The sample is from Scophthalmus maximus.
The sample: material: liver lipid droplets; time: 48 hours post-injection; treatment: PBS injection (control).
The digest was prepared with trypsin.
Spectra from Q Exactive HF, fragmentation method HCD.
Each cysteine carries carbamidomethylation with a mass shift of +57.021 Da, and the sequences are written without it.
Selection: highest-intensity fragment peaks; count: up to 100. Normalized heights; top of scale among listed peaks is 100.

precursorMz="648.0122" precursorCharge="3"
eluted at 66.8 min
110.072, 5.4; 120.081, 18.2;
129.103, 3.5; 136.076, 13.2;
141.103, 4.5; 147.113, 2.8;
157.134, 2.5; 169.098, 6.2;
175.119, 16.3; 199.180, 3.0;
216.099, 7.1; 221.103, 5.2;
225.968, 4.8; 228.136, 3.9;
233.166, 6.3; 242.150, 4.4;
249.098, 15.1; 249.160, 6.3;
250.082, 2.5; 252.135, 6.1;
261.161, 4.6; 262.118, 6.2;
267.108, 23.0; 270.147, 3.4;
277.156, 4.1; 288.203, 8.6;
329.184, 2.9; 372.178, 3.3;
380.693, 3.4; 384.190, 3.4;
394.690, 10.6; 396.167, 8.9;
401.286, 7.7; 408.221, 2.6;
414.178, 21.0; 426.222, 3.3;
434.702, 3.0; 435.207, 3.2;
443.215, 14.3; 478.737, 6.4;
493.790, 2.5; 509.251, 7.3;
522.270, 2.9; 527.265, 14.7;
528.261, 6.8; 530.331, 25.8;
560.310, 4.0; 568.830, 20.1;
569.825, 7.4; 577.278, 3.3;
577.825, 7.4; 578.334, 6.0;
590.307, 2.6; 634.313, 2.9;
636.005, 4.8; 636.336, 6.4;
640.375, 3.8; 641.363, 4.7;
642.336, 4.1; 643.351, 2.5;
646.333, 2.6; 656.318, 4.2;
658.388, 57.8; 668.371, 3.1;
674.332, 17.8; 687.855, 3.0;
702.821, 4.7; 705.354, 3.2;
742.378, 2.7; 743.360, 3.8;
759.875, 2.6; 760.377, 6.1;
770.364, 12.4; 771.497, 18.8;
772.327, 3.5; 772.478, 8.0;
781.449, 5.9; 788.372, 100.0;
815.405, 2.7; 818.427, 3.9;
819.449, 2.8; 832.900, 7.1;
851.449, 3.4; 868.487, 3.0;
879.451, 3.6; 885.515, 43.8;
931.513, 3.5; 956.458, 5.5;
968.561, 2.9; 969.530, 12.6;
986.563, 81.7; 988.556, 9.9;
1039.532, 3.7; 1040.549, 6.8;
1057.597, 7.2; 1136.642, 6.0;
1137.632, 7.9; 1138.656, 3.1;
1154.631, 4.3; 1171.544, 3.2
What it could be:
#1 EHFLFNPATNLQEIIR | secure
Elemental formula: C89H136N24O25
Theoretical neutral mass: 1941.0108 Da
Precursor error: +2.0 ppm
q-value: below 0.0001
Residues whose order the peaks leave open: E1-H2
Annotation: y1 (175.12), y2 (288.20), y3 (401.29), y4 (530.33), y5 (658.39), y7 (885.52), y8 (986.56), y8^2+ (493.79), y9 (1057.60), y10^2+ (577.83), b2 (267.11), b3 (414.18), b4 (527.27), b5 (674.33), b6 (788.37), b6^2+ (394.69), b7^2+ (443.22), b8 (956.46), b8^2+ (478.74), b10 (1171.54), y5-H2O (640.38), y5-NH3 (641.36), y7-NH3 (868.49), y8-H2O (968.56), y8-NH3 (969.53), y10-H2O (1136.64), y10-NH3 (1137.63), y10-H2O^2+ (568.83), b2-H2O (249.10), b3-H2O (396.17), b4-H2O (509.25), b5-H2O (656.32), b6-H2O (770.36), b7-NH3^2+ (434.70), b10-H2O^2+ (577.28), b11-NH3^2+ (634.31), a5 (646.33), a6 (760.38), precursor-NH3^3+ (642.34), internal PA-CO (141.10), internal PA (169.10), internal TN (216.10), internal NL (228.14), internal FL-CO (233.17), internal LQ (242.15), internal PAT-H2O (252.14), internal FL (261.16), internal FN (262.12), internal PAT (270.15), internal TNL (329.18), internal NPAT (384.19), internal FLFN (522.27), immonium H (110.07), immonium F (120.08), b7-NH3^2+ M+1 (435.21)